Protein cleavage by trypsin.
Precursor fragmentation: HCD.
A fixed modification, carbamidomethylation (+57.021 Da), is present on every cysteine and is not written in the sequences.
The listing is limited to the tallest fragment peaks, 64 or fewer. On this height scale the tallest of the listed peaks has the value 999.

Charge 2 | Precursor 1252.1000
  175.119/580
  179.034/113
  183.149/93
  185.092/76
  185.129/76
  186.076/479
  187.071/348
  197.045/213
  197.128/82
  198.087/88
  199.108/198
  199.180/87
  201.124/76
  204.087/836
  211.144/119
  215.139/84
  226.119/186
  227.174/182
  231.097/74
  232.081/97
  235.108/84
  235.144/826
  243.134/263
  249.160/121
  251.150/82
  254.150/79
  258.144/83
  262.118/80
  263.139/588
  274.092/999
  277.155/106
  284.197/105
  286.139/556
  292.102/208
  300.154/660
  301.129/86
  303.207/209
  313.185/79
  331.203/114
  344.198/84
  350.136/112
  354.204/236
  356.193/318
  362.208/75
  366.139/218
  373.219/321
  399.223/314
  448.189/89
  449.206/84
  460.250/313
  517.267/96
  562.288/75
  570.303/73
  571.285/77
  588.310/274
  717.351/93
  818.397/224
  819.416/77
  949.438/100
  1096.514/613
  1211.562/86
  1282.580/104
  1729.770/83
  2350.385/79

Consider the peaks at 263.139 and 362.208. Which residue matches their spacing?
The residue mass of valine (V) is 99.068, which matches the gap of 99.069.

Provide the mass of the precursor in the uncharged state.
2502.185 Da, where the mass equals 2 times (m/z − 1.00728).

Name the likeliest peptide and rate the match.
{"YVVGELIWNFADFMTEQSPTR": 0.99}

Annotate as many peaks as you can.
175.119  y1
235.144  a2
263.139  b2
286.139  int VGE
300.154  int GEL
344.198  b3-H2O
356.193  y3-NH3
362.208  b3
373.219  y3
399.223  int VGEL
460.250  y4
570.303  y5-H2O
571.285  y5-NH3
588.310  y5
717.351  y6
818.397  y7
949.438  y8
1096.514  y9
1282.580  y11
1729.770  y14

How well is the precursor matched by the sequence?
-1.4 ppm, based on a calculated m/z of 1252.1017.